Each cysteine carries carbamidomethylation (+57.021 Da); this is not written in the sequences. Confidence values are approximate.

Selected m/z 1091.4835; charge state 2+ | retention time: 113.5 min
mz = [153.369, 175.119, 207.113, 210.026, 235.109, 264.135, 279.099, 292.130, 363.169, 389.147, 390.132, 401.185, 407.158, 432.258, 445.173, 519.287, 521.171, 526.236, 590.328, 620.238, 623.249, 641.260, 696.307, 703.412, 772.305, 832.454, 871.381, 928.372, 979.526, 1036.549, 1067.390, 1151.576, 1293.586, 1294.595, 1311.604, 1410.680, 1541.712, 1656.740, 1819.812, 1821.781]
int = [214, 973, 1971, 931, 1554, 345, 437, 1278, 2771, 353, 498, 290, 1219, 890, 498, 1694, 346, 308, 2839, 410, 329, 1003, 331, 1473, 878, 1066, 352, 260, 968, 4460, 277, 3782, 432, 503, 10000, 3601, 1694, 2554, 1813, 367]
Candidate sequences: {"AYQYDMVCN(deam)GFEIASGSIR": "confident, 99%"}
PTMs: deamidation on N9
Molecular formula: C94H140N24O32S2
Calculated mass: 2180.9507 Da
Precursor mass error: +0.8 ppm
Cleavages seen: 15 of 18
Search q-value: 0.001
Order taken from the database: A1-Y2, G16-I18
Ion assignments:
m/z 175.119: y1
m/z 207.113: a2
m/z 235.109: b2
m/z 264.135: YQ-CO internal
m/z 279.099: YD internal
m/z 292.130: YQ internal
m/z 363.169: b3
m/z 407.158: QYD internal
m/z 432.258: y4
m/z 519.287: y5
m/z 526.236: b4
m/z 590.328: y6
m/z 623.249: b5-H2O
m/z 641.260: b5
m/z 703.412: y7
m/z 772.305: b6
m/z 832.454: y8
m/z 871.381: b7
m/z 979.526: y9
m/z 1036.549: y10
m/z 1151.576: y11
m/z 1293.586: y12-H2O
m/z 1294.595: y12-NH3
m/z 1311.604: y12
m/z 1410.680: y13
m/z 1541.712: y14
m/z 1656.740: y15
m/z 1819.812: y16

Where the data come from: The enzyme used for digestion was trypsin. Mass spectrometer used: Q Exactive.